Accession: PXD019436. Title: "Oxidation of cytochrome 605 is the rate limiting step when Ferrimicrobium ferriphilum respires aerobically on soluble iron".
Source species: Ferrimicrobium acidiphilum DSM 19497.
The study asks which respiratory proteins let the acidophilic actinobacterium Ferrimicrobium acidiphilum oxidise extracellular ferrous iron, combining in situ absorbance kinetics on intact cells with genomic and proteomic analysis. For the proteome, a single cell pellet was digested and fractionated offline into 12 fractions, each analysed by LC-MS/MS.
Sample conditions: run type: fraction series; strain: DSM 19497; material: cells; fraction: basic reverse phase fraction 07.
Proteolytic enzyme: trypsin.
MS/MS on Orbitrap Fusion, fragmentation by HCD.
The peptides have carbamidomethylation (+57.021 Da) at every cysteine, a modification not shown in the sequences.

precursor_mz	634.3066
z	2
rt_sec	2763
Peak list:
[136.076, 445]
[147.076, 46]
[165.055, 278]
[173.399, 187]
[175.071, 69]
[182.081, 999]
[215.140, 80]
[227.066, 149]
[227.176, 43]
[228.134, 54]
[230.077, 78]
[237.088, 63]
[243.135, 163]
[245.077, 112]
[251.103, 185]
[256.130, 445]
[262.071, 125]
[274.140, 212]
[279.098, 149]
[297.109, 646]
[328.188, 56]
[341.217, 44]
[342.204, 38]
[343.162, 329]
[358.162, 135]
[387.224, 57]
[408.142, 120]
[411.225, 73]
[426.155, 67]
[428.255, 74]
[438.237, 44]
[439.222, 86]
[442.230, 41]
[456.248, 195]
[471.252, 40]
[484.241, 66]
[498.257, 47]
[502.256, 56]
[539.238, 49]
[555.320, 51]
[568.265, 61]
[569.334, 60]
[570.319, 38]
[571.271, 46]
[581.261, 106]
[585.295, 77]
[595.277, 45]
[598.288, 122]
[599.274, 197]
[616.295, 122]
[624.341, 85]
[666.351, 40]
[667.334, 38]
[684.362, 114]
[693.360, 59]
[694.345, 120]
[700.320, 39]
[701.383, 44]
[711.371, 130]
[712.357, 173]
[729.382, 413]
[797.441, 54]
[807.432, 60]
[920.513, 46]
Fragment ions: 182.081 is y1, 297.109 is y2, 136.076 is Imm-Y, 256.130 is b3-H2O, 729.382 is b7, 343.162 is int IDN, 274.140 is b3, 599.274 is b6-NH3, 456.248 is int IDNL, 712.357 is b7-NH3, 243.135 is int LE, 227.066 is int ED-H2O, 279.098 is y2-H2O, 358.162 is int LED, 711.371 is b7-H2O, 616.295 is b6, 598.288 is b6-H2O, 408.142 is y3-H2O, 245.077 is int ED, 215.140 is int LE-CO, 230.077 is int DN, 175.071 is b2, 426.155 is y3, 484.241 is b5-H2O, 387.224 is b4, 328.188 is int VID, 502.256 is b5, 228.134 is int NL, 539.238 is y4, 147.076 is a2, 341.217 is int NLL, 701.383 is a7, 227.176 is int LL, 442.230 is int VIDN
Hits:
1. SSVIDNLLEDY, very high
Chemical formula: C55H86N12O22 | Error: +0.5 ppm | Explained intensity: 72% | Bonds covered: 9 of 10 | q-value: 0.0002 | Organism: Ferrimicrobium acidiphilum | Measured neutral mass: 1266.599 Da